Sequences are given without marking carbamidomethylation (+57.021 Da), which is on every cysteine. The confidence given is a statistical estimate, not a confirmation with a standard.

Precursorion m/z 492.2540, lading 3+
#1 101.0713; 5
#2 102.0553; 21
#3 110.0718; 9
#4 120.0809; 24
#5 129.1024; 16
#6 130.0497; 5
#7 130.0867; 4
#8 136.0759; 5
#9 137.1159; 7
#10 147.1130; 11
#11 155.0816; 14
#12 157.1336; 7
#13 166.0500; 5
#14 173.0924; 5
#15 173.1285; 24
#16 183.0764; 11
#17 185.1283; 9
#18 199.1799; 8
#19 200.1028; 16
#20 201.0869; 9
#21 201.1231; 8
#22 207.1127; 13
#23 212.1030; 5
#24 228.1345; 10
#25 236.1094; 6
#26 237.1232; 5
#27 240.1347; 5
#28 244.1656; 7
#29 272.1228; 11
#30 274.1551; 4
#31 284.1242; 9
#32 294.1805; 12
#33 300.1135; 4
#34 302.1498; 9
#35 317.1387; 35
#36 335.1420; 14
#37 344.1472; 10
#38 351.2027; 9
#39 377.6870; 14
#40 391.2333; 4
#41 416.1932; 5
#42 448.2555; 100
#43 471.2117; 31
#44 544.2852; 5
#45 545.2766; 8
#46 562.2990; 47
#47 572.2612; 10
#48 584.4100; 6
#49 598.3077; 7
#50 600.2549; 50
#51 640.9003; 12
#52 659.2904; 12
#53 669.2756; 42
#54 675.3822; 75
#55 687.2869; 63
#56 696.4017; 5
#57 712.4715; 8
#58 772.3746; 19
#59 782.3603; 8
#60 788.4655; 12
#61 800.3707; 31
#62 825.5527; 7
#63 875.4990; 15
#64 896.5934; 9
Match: RCPGESLINPGFK
Reliability: confident, 99%
Mods: only the fixed ones | Elemental formula: C64H103N19O19S | Calculated monoisotopic mass: 1473.7398 Da | Error: +0.2 ppm | Share of listed intensity explained: 78% | Observed mass: 1473.740 Da | Residues whose order the peaks leave open: R1-C2, P3-G4
Fragment ions:
y1 147.11
y2 294.18
y3 351.20
y4 448.26
y5 562.30
y6 675.38
y7 788.47
y8 875.50
b2 317.14
b4 471.21
b4^2+ 236.11
b5 600.25
b6 687.29
b6^2+ 344.15
b7 800.37
y1-H2O 129.10
y1-NH3 130.09
y5-NH3 545.28
b2-NH3 300.11
b6-H2O 669.28
b6-H2O^2+ 335.14
b7-H2O 782.36
a5 572.26
a6 659.29
a7 772.37
internal-PG 155.08
internal-SL-CO 173.13
internal-SL 201.12
internal-NP 212.10
internal-IN 228.13
internal-PGE 284.12
internal-PGF 302.15
internal-NPGF 416.19
immonium E 102.06
immonium F 120.08

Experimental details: Species: Homo sapiens. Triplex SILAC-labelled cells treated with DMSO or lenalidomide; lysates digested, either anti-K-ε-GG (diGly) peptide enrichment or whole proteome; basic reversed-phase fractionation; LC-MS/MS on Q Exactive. Conditions of this sample: extract: whole proteome; method: triplex SILAC (light/medium/heavy), basic reversed-phase fractionation, Q Exactive; silac mix: light DMSO, medium lenalidomide 1 uM, heavy lenalidomide 10 uM; fraction: 05. Protein digestion was performed with trypsin. Ions fragmented via HCD.